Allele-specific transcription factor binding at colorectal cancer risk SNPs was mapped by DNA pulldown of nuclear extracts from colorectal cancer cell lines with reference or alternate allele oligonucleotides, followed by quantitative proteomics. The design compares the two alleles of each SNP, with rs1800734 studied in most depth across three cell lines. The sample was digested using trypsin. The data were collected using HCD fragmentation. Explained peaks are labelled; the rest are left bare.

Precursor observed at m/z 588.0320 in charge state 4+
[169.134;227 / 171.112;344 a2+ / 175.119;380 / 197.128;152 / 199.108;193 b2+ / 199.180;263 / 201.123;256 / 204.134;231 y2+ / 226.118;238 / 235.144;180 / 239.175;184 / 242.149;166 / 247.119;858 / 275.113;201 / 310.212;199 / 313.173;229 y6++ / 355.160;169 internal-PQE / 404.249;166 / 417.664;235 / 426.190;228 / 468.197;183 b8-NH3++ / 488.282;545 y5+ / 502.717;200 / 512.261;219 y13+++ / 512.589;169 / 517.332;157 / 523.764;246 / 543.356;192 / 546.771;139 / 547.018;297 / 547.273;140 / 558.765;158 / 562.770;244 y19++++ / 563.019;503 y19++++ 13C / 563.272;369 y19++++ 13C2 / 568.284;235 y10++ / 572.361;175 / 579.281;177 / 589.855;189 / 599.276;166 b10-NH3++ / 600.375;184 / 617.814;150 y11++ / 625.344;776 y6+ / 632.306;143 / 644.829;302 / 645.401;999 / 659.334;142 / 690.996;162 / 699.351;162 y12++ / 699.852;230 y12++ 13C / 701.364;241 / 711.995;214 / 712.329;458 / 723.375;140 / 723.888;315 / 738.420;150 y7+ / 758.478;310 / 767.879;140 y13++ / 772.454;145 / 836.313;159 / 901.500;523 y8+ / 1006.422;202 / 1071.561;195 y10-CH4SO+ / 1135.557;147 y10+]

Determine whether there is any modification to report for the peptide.
Yes, report oxidation on M12.

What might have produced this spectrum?
* TPQEVMEHYVSM[+15.9949]YIHGNLGK: confident, 99%